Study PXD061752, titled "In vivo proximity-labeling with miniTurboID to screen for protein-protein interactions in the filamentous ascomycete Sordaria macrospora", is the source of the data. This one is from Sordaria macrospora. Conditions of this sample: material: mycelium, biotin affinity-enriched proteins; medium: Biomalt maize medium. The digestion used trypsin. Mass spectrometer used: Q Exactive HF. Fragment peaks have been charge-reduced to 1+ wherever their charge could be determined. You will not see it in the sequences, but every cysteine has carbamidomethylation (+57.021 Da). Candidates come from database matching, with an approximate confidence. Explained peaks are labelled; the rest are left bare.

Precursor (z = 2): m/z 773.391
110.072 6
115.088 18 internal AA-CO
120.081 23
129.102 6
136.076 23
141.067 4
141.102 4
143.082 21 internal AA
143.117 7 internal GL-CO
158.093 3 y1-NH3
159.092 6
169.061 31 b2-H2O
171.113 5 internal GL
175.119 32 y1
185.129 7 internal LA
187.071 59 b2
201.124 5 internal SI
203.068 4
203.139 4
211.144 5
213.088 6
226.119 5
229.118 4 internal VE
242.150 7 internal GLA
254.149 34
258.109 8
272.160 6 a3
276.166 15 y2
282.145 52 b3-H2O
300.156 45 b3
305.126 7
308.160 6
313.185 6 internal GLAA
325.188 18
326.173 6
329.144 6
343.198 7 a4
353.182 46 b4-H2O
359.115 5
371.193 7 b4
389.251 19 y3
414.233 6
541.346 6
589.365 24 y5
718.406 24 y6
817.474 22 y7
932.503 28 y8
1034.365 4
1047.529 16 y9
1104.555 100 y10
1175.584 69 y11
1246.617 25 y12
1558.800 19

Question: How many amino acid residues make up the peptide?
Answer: 15 residues in total.

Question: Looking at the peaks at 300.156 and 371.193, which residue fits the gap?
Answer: Peak-to-peak difference 71.037; matches alanine (A), residue mass 71.037.

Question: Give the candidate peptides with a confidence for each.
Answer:
1) EGLAAGDDVESILTR	secure

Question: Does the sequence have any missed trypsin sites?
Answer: No missed cleavages.

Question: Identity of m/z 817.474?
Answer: That peak, m/z 817.474, is y7: the last 7 residues (VESILTR), charge 1+.